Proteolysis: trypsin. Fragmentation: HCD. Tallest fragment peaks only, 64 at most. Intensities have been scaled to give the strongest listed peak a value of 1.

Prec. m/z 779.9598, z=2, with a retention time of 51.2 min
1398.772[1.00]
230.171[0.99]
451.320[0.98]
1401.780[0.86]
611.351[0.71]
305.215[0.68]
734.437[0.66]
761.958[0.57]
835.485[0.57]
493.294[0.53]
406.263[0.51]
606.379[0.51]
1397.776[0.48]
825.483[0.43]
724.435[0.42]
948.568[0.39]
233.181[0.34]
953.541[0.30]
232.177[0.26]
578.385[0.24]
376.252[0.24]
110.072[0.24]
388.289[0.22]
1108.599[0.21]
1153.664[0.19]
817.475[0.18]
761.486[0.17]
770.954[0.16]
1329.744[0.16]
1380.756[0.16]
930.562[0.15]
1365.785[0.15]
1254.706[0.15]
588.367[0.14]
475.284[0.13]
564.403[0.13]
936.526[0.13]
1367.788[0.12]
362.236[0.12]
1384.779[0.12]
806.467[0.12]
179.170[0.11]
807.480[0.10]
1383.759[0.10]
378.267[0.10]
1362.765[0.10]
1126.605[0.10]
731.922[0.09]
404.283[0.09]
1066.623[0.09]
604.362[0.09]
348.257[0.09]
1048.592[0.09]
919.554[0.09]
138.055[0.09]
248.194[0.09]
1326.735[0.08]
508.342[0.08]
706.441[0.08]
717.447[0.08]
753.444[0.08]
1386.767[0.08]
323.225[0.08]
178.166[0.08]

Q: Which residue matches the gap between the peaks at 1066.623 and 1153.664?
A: The residue matching the gap of 87.041 is serine (S), residue mass 87.032.

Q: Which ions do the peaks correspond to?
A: y1 at 451.32 | y2 at 611.35 | y3 at 724.44 | y4 at 825.48 | y5 at 953.54 | y6 at 1066.62 | y7 at 1153.66 | b1 at 406.26 | b2 at 493.29 | b3 at 606.38 | b4 at 734.44 | b5 at 835.49 | b6 at 948.57 | b7 at 1108.60 | b2-H2O at 475.28 | b3-H2O at 588.37 | b5-H2O at 817.48 | b6-H2O at 930.56 | a1 at 378.27 | a3 at 578.39 | a4 at 706.44 | parent-H2O 2+ at 770.95 | intact tag at 305.22

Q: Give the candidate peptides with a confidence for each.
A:
1. [+304.2071]-TSIQTLC[+57.0215]K[+304.2071]	99%

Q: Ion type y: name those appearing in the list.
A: y1, y2, y3, y4, y5, y6 and y7.

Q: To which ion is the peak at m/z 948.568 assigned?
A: m/z 948.568 corresponds to b6, i.e. the first 6 residues (TSIQTL), charge 1+.

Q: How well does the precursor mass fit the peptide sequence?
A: Error in ppm: +0.3 (calculated m/z 779.9596).